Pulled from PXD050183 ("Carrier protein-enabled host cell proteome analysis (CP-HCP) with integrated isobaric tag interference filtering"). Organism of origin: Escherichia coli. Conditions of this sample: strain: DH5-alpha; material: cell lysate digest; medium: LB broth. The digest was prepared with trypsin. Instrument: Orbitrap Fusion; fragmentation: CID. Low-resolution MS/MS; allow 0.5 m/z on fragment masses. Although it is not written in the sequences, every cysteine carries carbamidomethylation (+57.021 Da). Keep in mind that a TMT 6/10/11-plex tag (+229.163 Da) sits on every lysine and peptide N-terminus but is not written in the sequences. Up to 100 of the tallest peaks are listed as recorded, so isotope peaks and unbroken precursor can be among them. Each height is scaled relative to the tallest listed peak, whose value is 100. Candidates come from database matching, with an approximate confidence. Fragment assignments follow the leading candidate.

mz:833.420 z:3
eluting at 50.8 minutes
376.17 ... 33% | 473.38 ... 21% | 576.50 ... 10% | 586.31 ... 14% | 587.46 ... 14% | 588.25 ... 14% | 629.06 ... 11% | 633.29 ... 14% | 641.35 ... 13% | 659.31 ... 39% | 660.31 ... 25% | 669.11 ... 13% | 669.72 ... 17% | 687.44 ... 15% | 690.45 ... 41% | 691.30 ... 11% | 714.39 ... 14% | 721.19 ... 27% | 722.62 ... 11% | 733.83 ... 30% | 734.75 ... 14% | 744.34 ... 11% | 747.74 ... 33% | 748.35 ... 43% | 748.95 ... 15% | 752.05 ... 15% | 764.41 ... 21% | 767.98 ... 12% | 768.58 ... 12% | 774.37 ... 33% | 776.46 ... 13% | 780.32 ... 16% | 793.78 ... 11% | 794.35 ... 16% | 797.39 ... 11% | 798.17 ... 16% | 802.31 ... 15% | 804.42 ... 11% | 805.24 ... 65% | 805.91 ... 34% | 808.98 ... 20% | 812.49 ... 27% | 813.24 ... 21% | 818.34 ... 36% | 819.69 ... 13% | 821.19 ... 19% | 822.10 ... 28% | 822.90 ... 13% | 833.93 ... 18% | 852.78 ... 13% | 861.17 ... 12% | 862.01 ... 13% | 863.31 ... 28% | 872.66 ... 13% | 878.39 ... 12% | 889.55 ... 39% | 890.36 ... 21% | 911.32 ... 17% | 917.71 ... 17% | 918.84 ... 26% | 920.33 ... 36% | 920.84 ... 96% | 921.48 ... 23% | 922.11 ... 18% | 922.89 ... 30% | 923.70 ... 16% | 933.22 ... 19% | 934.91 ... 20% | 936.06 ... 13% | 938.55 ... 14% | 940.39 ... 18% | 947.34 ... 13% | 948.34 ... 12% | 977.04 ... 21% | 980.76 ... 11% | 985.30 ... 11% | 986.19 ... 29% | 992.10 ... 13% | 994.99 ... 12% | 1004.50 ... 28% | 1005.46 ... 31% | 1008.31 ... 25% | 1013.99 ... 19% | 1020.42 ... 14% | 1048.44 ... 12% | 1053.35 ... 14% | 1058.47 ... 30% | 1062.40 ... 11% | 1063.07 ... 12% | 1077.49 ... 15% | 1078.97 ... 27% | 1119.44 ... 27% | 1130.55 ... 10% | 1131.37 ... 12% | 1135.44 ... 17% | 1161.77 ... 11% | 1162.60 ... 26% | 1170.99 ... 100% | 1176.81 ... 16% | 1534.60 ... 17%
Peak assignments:
376.17  y1
473.38  y2
659.31  y3
774.37  y4
1119.44  y7
1077.49  y13^2
721.19  b4
690.45  b7^2
748.35  b8^2
805.24  b9^2
920.84  b11^2
641.35  y3-H2O
889.55  y10^2 or y5
Proposed peptide: DFNDKWDDDDDWPK (highly likely)
Modifications: only the fixed ones; Formula: C104[13C]12H163N22[15N]3O36; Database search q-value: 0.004; Protein match: UPF0370 protein YpfN (ypfN, Q8X490); Residues whose order the peaks leave open: F2-D4, K5-D7